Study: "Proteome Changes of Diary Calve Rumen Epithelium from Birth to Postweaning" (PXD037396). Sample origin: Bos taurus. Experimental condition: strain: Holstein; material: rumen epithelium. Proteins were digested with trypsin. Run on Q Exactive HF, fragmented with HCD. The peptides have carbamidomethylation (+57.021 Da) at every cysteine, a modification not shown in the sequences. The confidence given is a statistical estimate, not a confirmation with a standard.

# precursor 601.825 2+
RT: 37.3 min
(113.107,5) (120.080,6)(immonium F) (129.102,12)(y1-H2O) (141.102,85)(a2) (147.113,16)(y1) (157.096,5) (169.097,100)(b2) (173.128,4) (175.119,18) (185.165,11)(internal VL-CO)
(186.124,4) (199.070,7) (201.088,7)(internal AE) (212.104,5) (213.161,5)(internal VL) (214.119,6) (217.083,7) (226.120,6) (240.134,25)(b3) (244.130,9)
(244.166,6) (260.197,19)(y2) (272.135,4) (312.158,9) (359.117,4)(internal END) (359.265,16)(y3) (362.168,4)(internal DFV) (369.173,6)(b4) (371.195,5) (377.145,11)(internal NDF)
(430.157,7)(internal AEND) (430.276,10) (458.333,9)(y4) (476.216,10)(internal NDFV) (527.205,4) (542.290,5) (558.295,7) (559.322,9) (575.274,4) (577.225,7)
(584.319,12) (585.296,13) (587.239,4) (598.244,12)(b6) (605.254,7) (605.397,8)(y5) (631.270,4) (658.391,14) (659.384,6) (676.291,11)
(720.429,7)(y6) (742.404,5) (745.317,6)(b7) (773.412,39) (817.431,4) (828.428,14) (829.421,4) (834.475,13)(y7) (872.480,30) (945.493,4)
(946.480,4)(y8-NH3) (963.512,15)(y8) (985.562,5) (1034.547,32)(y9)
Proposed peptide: (+26)-AAAENDFVVLK
Reliability: 0.90
Lower-ranked matches: none
Modified residues: an acetaldehyde adduct on the N-terminus; Calculated monoisotopic mass: 1201.6343 Da; Protein's organism: Bos taurus